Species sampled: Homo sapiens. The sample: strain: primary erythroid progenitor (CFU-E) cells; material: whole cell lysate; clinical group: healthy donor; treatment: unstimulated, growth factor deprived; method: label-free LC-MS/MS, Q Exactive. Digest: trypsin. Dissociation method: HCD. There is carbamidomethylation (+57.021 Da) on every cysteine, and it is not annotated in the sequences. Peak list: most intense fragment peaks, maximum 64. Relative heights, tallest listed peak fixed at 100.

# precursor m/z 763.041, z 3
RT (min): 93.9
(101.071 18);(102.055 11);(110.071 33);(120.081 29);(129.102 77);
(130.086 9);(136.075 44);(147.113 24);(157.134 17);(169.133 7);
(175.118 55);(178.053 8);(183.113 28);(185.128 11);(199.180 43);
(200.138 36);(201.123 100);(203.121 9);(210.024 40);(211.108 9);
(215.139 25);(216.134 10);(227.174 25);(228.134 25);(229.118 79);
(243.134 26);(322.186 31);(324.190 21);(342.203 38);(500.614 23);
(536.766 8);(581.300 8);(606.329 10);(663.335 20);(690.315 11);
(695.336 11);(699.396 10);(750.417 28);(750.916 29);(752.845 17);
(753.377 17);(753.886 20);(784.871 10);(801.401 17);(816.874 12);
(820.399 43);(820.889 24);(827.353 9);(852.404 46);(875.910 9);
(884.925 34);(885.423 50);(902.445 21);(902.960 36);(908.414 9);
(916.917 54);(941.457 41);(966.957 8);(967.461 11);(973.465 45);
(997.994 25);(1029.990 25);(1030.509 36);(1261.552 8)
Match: EVLLEAQDM(ox)AVRDHNVEFR (99%)
Mods: oxidation on M9
Backbone bonds with an ion: 11 of 18
Source protein: Large ribosomal subunit protein uL22m (MRPL22, Q9NWU5)
Stretches of unproven order: E1-V2, M9-V11, R12-D13, H14-E17
Identified fragments:
(101.071 18) (Imm-Q);(102.055 11) (a1);(110.071 33) (Imm-H);(120.081 29) (Imm-F);(129.102 77) (?);
(130.086 9) (?);(136.075 44) (?);(147.113 24) (?);(157.134 17) (?);(169.133 7) (?);
(175.118 55) (y1);(178.053 8) (?);(183.113 28) (?);(185.128 11) (?);(199.180 43) (?);
(200.138 36) (?);(201.123 100) (a2);(203.121 9) (?);(210.024 40) (?);(211.108 9) (b2-H2O);
(215.139 25) (?);(216.134 10) (?);(227.174 25) (?);(228.134 25) (?);(229.118 79) (b2);
(243.134 26) (?);(322.186 31) (y2);(324.190 21) (b3-H2O);(342.203 38) (b3);(500.614 23) (?);
(536.766 8) (y8 2+);(581.300 8) (?);(606.329 10) (?);(663.335 20) (y11-CH4SO 2+);(690.315 11) (?);
(695.336 11) (y11 2+);(699.396 10) (?);(750.417 28) (?);(750.916 29) (?);(752.845 17) (y12 2+);
(753.377 17) (?);(753.886 20) (?);(784.871 10) (?);(801.401 17) (y6);(816.874 12) (y13 2+);
(820.399 43) (y14-CH4SO 2+);(820.889 24) (?);(827.353 9) (?);(852.404 46) (y14 2+);(875.910 9) (?);
(884.925 34) (y15-CH4SO 2+);(885.423 50) (y15-CH4SO 2+ iso1);(902.445 21) (?);(902.960 36) (?);(908.414 9) (y15-NH3 2+);
(916.917 54) (y15 2+);(941.457 41) (y16-CH4SO 2+);(966.957 8) (?);(967.461 11) (?);(973.465 45) (y16 2+);
(997.994 25) (?);(1029.990 25) (y17 2+);(1030.509 36) (?);(1261.552 8) (?)